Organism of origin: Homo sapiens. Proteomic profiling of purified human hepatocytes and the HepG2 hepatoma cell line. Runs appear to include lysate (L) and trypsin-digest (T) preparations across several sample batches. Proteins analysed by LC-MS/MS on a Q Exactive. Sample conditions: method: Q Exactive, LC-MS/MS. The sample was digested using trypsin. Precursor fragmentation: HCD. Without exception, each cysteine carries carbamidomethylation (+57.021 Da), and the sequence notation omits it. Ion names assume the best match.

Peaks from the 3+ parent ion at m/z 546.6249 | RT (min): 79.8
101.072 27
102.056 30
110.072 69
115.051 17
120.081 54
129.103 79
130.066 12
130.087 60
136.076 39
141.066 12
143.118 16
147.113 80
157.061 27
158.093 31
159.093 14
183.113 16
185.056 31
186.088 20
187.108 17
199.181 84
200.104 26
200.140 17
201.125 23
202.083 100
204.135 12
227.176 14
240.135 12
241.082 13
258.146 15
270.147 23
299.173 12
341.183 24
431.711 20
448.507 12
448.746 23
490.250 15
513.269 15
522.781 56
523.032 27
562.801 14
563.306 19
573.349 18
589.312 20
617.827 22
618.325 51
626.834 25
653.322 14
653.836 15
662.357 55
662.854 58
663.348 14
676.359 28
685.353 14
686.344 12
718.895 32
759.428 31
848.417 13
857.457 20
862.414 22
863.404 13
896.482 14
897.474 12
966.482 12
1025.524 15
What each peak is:
m/z 147.113: y1
m/z 573.349: y5
m/z 759.428: y6
m/z 896.482: y7
m/z 448.746: y7²⁺
m/z 1025.524: y8
m/z 513.269: y8²⁺
m/z 562.801: y9²⁺
m/z 626.834: y10²⁺
m/z 662.357: y11²⁺
m/z 718.895: y12²⁺
m/z 202.083: b2
m/z 129.103: y1-H2O
m/z 130.087: y1-NH3
m/z 258.146: y2-NH3
m/z 617.827: y10-H2O²⁺
m/z 618.325: y10-NH3²⁺
m/z 653.836: y11-NH3²⁺
m/z 185.056: b2-NH3
m/z 862.414: b8-NH3
m/z 431.711: b8-NH3²⁺
m/z 200.104: AQ internal
m/z 299.173: NLA internal
m/z 101.072: imm. Q
m/z 102.056: imm. E
m/z 110.072: imm. H
m/z 159.093: imm. W
m/z 563.306: y9²⁺ iso1
m/z 662.854: y11²⁺ iso1
Top candidate: SNLAQVEHWARAQK
Assignment confidence: 0.99
PTMs: none
Formula: C71H112N24O21
Backbone bonds with an ion: 9 of 13